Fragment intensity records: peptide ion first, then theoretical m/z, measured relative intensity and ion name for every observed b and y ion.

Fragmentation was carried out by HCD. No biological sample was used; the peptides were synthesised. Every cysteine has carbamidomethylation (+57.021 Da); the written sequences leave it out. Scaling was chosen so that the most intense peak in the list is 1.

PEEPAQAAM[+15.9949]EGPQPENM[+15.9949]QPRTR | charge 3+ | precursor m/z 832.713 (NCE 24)
175.119,0.024 y1 | 227.103,0.540 b2 | 265.164,0.040 y4^2+ | 356.145,0.977 b3 | 459.732,0.026 y7^2+ | 524.235,0.054 b5 |
572.780,0.158 y9^2+ | 652.294,0.082 b6 | 685.336,0.063 y11^2+ | 713.846,0.202 y12^2+ | 723.331,0.067 b7 | 778.368,0.031 y13^2+ |
794.368,0.051 b8 | 851.885,0.094 y14^2+ | 887.404,0.256 y15^2+ | 922.923,0.251 y16^2+ | 986.952,0.127 y17^2+ | 1022.470,0.081 y18^2+ |
1070.446,0.043 b10 | 1070.997,1.000 y19^2+ | 1135.518,0.365 y20^2+ | 1200.039,0.097 y21^2+

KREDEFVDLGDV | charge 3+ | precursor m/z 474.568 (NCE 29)
118.086,0.935 y1 | 233.113,0.241 y2 | 285.203,0.011 b2 | 290.135,0.017 y3 | 403.196,0.083 b6^2+ | 452.730,0.142 b7^2+ |
510.243,1.000 b8^2+ | 529.273,0.061 b4 | 566.785,0.198 b9^2+ | 595.296,0.126 b10^2+ | 617.314,0.009 y6 | 652.810,0.665 b11^2+ |
658.315,0.055 b5 | 805.384,0.092 b6 | 904.452,0.142 b7 | 1019.479,0.146 b8

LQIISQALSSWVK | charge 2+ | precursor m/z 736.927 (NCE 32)
147.113,0.107 y1 | 242.150,1.000 b2 | 246.181,0.057 y2 | 355.234,0.323 b3 | 432.261,0.069 y3 | 468.318,0.018 b4 |
519.293,0.087 y4 | 606.325,0.168 y5 | 616.356,0.010 y11^2+ | 790.446,0.169 y7 | 918.504,0.135 y8 | 1005.536,0.469 y9 |
1118.620,0.296 y10 | 1231.704,0.215 y11

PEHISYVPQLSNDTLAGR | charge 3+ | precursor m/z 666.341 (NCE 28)
175.119,0.052 y1 | 227.103,0.031 b2 | 232.140,0.083 y2 | 303.178,0.115 y3 | 364.162,0.121 b3 | 413.708,0.055 b7^2+ |
416.262,0.102 y4 | 417.209,0.036 y8^2+ | 462.235,0.078 b8^2+ | 473.751,0.021 y9^2+ | 477.246,0.149 b4 | 517.309,0.192 y5 |
526.264,0.186 b9^2+ | 564.278,0.103 b5 | 582.806,0.071 b10^2+ | 586.307,1.000 y11^2+ | 626.322,0.034 b11^2+ | 632.336,0.159 y6 |
635.841,0.036 y12^2+ | 683.344,0.046 b12^2+ | 727.341,0.291 b6 | 746.379,0.342 y7 | 826.409,0.945 b7 | 833.411,0.724 y8 |
946.495,0.425 y9 | 950.482,0.040 y17^2+ | 1051.521,0.160 b9 | 1074.554,0.058 y10 | 1164.605,0.025 b10 | 1171.607,0.129 y11

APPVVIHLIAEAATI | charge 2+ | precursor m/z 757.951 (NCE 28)
132.102,0.293 y1 | 169.097,0.551 b2 | 233.150,0.879 y2 | 365.218,0.188 b4 | 464.287,0.368 b5 | 570.842,0.789 b11^2+ |
606.361,1.000 b12^2+ | 641.880,0.358 b13^2+ | 827.514,0.321 b8 | 940.598,0.543 b9 | 1140.678,0.343 b11 | 1211.715,0.402 b12 |
1282.752,0.355 b13 | 1346.804,0.290 y13